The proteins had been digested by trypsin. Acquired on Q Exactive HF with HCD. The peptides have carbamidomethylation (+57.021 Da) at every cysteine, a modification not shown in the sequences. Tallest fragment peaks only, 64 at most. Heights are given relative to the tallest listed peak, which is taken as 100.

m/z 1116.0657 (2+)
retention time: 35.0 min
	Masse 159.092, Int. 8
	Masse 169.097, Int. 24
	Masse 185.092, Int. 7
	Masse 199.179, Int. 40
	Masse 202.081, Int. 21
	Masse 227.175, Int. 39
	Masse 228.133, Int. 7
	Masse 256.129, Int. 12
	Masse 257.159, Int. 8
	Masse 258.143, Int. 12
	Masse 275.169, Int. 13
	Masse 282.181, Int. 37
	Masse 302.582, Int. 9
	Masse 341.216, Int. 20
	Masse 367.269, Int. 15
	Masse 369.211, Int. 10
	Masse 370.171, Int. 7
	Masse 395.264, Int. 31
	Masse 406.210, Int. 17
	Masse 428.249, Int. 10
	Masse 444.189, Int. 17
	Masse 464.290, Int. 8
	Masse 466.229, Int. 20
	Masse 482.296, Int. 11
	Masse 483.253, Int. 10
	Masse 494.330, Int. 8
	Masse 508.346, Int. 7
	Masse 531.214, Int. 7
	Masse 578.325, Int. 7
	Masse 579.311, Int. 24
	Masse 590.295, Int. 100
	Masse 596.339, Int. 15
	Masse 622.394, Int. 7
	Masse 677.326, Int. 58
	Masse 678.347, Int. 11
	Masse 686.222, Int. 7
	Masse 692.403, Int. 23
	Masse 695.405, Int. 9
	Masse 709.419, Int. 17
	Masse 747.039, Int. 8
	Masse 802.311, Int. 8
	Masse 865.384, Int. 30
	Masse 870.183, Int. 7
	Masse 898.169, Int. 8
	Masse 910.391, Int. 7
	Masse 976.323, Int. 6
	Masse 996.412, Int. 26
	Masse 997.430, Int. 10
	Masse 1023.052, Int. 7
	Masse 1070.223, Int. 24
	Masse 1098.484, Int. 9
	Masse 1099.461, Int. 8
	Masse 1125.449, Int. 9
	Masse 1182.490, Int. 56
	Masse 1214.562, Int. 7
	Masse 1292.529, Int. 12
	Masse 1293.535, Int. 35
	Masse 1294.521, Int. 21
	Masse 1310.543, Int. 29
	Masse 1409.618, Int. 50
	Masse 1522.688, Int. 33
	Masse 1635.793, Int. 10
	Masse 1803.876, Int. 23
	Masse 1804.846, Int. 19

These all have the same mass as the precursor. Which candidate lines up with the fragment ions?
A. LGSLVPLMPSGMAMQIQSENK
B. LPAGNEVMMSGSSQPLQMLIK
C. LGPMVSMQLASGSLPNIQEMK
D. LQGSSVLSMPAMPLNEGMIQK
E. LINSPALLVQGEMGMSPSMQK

LINSPALLVQGEMGMSPSMQK, choice E.

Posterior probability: 0.99
Ion assignments:
169.097,int. PA
185.092,int. SP
199.179,a2
202.081,int. NS
227.175,b2
228.133,int. IN
256.129,int. SPA
257.159,y2-H2O
258.143,y2-NH3
275.169,y2
282.181,int. PAL
341.216,b3
369.211,int. SPAL
370.171,int. NSPA
395.264,int. PALL
406.210,y3
428.249,b4
444.189,int. PSMQ
494.330,int. PALLV
578.325,b6-H2O
579.311,b6-NH3
590.295,y5
596.339,b6
677.326,y6
692.403,b7-NH3
709.419,b7
865.384,y8
996.412,y9
1182.490,y11
1292.529,y12-H2O
1293.535,y12-NH3
1310.543,y12
1409.618,y13
1522.688,y14
1635.793,y15
1803.876,y17